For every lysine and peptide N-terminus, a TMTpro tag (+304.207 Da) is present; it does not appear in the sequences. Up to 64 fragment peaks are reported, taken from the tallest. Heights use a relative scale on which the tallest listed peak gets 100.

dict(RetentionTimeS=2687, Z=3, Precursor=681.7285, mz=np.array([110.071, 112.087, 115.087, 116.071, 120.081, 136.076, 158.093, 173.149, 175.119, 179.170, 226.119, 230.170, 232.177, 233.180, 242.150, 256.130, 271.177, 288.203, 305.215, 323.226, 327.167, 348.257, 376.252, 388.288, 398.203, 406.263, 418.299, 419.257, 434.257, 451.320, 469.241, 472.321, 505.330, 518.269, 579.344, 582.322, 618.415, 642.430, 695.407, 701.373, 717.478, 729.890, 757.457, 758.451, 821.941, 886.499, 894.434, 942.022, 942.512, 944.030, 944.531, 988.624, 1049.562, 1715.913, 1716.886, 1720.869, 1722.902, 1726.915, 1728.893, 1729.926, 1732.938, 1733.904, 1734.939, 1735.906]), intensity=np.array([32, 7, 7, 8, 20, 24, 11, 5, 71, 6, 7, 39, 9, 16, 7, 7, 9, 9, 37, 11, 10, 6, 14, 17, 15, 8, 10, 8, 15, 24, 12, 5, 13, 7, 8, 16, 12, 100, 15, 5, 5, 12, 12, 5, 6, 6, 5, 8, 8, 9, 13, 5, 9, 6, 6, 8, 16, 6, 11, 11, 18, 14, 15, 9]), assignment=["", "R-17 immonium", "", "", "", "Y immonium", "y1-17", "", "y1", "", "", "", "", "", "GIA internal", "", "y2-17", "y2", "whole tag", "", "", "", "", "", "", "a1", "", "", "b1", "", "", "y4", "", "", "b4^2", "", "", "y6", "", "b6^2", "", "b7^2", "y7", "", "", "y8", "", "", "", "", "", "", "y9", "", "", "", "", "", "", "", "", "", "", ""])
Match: EQKYEDGIALLR, secure
Chemical formula: C79[13C]14H153N19[15N]4O27; Calculated monoisotopic mass: 2042.1657 Da; Error: -1.0 ppm; Backbone bonds with an ion: 9 of 11; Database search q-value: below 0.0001; From protein: Anaphase-promoting complex subunit 7 (ANAPC7, Q9UJX3); Organism: Homo sapiens; Precursor neutral mass: 2042.164 Da; Residues whose order the peaks leave open: Q2-K3, A9-L10

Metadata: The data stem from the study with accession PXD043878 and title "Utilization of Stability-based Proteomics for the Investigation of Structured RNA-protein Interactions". The sample analysed here came from Homo sapiens. The sample: strain: LNCaP; material: nuclear lysate. Proteolysis: trypsin. The peptide ions were fragmented by HCD; the mass spectrometer was Orbitrap Exploris 480.